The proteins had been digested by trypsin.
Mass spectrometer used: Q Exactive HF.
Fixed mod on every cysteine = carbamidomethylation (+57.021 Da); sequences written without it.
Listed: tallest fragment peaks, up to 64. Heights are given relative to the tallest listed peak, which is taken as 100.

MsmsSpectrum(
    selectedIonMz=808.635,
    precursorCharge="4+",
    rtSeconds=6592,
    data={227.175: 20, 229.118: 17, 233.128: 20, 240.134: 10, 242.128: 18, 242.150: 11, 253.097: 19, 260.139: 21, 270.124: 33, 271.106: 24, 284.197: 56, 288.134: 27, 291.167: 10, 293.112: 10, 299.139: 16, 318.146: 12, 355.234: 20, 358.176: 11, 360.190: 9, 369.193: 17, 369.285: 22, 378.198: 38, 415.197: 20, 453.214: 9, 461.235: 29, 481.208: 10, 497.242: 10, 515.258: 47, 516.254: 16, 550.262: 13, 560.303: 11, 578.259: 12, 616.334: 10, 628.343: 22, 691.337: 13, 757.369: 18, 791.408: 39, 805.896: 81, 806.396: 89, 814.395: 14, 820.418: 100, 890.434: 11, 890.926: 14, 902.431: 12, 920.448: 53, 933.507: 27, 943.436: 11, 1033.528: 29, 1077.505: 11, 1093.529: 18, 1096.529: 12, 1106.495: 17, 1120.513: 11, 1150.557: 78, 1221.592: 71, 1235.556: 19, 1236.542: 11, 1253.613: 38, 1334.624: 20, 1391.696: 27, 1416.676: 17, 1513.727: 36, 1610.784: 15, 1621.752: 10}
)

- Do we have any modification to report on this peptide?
  No reportable modification.

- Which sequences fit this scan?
  1) WTVEYEKIDENVDPPYGYIEYLHSGSK (prob. 99%)

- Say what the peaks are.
  806.396 → y14²⁺+i
805.896 → y14²⁺
920.448 → y8
515.258 → y5
791.408 → y7
378.198 → y4
1253.613 → y11
1513.727 → y13
270.124 → b2-H2O
1033.528 → y9
288.134 → b2
628.343 → y6
260.139 → a2
415.197 → internal PPYG
757.369 → y13²⁺
1416.676 → y12
369.193 → b3-H2O
1610.784 → y14
318.146 → internal PYG
578.259 → internal PPYGY
902.431 → y8-H2O
358.176 → internal PPY
291.167 → y3
1621.752 → b13
497.242 → y5-H2O
481.208 → internal PYGY
360.190 → y4-H2O